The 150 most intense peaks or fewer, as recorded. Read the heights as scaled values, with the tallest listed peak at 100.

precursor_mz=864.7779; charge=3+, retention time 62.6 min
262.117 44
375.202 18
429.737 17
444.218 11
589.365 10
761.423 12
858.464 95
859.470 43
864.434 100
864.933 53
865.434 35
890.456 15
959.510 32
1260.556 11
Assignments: 589.365: y5; 761.423: y7; 858.464: y8; 429.737: y8^2; 959.510: y9; 262.117: b2; 375.202: b3; 859.470: y8 isotope
ID: FNLVSESVNSNSLELTPGDTITVR (very likely)
Calculated mass: 2591.3079 Da | Mass error: +1.5 ppm | Cleavages seen: 6 of 23 | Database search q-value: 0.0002 | From protein: eIF-2-alpha kinase GCN2 (GCN2, P15442) | Location: 538-561 | Organism: Saccharomyces cerevisiae | Precursor neutral mass: 2591.312 Da | Order taken from the database: F1-N2, V4-L15, G18-D19, T20-R24

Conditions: The origin of the sample is Saccharomyces cerevisiae. Recorded for this sample: strain: BY4741; material: cells; genotype: ARD1-protein A tagged; treatment: bait Ard1p (NatA); extract: IgG affinity purification of translating ribosomes (sel-TRAP). Protease for the digest: trypsin. MS/MS on Q Exactive, fragmentation by HCD.